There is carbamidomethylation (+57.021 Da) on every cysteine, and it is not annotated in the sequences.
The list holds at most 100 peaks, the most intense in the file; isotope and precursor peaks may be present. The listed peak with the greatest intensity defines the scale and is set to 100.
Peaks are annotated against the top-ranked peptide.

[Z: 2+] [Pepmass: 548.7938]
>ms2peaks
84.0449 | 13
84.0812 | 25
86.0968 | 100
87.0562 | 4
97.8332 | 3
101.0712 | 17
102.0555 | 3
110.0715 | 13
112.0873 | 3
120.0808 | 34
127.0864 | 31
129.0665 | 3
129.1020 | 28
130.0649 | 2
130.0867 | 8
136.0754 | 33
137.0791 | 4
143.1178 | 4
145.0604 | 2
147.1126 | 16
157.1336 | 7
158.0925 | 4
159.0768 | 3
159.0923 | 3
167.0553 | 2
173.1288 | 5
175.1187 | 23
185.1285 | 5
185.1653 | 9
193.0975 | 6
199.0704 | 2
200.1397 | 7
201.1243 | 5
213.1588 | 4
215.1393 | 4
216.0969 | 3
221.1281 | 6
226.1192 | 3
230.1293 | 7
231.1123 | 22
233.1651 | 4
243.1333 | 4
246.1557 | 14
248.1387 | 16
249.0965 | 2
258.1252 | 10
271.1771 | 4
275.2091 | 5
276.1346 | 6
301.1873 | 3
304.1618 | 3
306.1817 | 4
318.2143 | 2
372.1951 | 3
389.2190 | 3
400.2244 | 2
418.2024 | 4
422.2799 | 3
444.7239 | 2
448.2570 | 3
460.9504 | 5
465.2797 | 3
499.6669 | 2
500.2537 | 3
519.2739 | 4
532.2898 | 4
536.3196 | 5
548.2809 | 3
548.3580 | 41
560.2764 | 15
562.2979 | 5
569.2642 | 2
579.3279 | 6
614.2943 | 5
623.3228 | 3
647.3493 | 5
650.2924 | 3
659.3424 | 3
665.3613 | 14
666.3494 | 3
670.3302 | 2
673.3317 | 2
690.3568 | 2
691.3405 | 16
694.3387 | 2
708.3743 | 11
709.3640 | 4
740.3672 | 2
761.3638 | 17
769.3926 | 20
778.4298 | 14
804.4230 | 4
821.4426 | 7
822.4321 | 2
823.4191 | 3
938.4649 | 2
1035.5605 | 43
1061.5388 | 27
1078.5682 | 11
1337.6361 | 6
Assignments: y1 (147.1126), y2 (318.2143), y3 (465.2797), y4 (579.3279), y5 (708.3743), y6 (821.4426), b2 (276.1346), b3 (389.2190), y1-H2O (129.1020), y1-NH3 (130.0867), y2-NH3 (301.1873), y3-NH3 (448.2570), y4-NH3 (562.2979), y5-H2O (690.3568), y5-NH3 (691.3405), y6-NH3 (804.4230), b2-H2O (258.1252), b3-NH3 (372.1951), b4-H2O (500.2537), b5-H2O (614.2943), b6-H2O (761.3638), a1 (101.0712), a2 (248.1387), E-H2O immonium (84.0449), K-NH3 immonium (84.0812), L/I immonium (86.0968), N immonium (87.0562), E immonium (102.0555), F immonium (120.0808)
Possible peptides:
- QFIENFK[Carbamyl]K, 0.90
Formula: C51H77N13O14
Monoisotopic mass: 1095.5713 Da
Precursor mass error: +1.6 ppm
Matched intensity: 41%
Bonds covered: 6 of 7
Source protein: Phosphoenolpyruvate carboxykinase (ATP) (pckA, Q9HTZ7)
Location: 492-499
Organism: Pseudomonas aeruginosa
Precursor neutral mass: 1095.573 Da
Residues the ladder does not order: Q1-F2

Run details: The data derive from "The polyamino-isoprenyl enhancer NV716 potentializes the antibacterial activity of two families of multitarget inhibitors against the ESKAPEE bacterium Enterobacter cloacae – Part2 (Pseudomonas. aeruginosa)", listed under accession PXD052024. Taxon: Pseudomonas aeruginosa BWHPSA046. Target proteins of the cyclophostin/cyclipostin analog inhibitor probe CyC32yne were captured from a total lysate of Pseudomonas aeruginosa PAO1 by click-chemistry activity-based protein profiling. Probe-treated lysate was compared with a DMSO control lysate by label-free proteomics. Cleaved with trypsin. Data were collected on Q Exactive Plus. Where isotope peaks gave a fragment's charge, it was converted to its singly charged m/z.